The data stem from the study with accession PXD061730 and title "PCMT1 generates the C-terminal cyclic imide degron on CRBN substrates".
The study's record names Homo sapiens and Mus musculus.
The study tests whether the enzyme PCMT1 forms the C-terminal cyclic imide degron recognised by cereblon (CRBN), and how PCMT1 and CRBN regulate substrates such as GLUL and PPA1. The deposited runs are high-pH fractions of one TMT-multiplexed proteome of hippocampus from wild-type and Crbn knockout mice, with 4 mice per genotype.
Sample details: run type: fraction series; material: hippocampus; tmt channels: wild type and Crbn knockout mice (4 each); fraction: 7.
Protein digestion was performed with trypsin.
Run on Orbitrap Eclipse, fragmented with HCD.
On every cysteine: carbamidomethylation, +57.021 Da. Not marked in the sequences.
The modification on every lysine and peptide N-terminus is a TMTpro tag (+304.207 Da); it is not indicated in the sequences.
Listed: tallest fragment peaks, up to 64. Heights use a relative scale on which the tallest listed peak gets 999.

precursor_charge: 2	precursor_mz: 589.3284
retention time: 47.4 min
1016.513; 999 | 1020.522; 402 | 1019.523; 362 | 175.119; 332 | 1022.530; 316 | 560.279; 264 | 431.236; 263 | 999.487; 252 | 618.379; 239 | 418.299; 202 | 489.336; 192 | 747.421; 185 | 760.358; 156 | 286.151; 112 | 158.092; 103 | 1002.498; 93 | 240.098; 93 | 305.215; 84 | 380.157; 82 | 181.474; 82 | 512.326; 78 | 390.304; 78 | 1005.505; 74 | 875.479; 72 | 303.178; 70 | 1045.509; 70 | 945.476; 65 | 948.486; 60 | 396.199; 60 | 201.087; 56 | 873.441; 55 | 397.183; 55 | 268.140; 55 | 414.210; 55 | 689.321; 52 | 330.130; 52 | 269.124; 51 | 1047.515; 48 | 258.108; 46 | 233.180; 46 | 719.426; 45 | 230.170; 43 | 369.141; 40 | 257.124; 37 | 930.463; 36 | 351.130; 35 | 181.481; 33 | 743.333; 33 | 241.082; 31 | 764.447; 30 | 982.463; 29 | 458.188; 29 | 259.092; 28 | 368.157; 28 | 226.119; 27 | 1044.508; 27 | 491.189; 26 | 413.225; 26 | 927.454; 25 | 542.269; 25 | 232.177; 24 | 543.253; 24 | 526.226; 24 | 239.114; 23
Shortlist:
1. IAEEQQR 0.60
2. LAEEQQR 0.40
Precursor neutral mass: 1176.642 Da
Assignments for the first candidate: 158.092 y1-NH3 | 175.119 y1 | 286.151 y2-NH3 | 303.178 y2 | 305.215 cleaved tag | 330.130 internal-AEE | 390.304 a1 | 413.225 y3-H2O | 414.210 y3-NH3 | 418.299 b1 | 431.236 y3 | 458.188 internal-AEEQ | 489.336 b2 | 542.269 y4-H2O | 543.253 y4-NH3 | 560.279 y4 | 618.379 b3 | 689.321 y5 | 719.426 a4 | 743.333 y6-NH3 | 747.421 b4 | 760.358 y6 | 875.479 b5